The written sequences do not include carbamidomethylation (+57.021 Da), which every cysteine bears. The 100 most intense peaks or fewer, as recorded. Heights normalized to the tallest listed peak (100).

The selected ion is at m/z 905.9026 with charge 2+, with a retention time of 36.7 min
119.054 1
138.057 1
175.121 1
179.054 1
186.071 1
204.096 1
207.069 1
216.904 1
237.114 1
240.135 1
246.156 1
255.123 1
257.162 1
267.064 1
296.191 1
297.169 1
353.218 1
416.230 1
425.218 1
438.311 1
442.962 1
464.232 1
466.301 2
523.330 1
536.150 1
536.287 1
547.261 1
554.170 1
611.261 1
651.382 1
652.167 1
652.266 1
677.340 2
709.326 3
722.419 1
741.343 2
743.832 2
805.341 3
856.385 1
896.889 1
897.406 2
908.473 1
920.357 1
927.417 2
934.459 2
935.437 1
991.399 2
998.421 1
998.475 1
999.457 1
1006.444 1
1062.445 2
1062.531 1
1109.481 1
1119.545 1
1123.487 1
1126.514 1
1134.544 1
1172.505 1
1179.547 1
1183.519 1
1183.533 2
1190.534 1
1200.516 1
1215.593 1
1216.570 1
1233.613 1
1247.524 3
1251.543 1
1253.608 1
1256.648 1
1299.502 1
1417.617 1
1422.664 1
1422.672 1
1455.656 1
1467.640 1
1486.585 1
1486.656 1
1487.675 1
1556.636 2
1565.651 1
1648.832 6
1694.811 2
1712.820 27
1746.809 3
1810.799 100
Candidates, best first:
1. ILS[+79.9663]GLGQAADGHM[+15.9949]AM[+15.9949]AR [strong]
Modified residues: phosphorylation on S3, oxidation on M13 and oxidation on M15; Formula: C70H120N23O27PS2; Calculated monoisotopic mass: 1809.7903 Da; Backbone bonds with an ion: 10 of 16; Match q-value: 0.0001; Observed mass: 1809.791 Da; Residues the ladder does not order: I1-S3, G4-L5, G6-Q7, G11-H12, A14-M15
Marked peaks: 1810.799 [p]; 805.341 [y7]; 709.326 [y14 2+]; 1247.524 [y12]; 1062.445 [y10]; 1183.533 [b12-NH3]; 743.832 [y15-H3PO4 2+]; 741.343 [y7-CH4SO]; 466.301 [b5-H3PO4]; 991.399 [y9]; 722.419 [b8-H3PO4]; 353.218 [b4-H3PO4]; 651.382 [b7-H3PO4]; 908.473 [b10-H3PO4]; 896.889 [p-H2O 2+]; 547.261 [y5-CH4SO]; 464.232 [y4]; 523.330 [b6-H3PO4]; 611.261 [y5]; 920.357 [y8]; 296.191 [b3-H3PO4]; 246.156 [y2]; 1006.444 [b10]; 1172.505 [y11-H2O]; 175.121 [y1]; 1486.656 [y15-H3PO4]; 1417.617 [y14]; 1565.651 [b15]

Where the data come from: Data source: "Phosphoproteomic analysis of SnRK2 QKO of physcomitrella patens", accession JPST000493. Sample conditions: organism: Physcomitrella patens. Proteolysis: trypsin. The peptides were measured on TripleTOF 5600.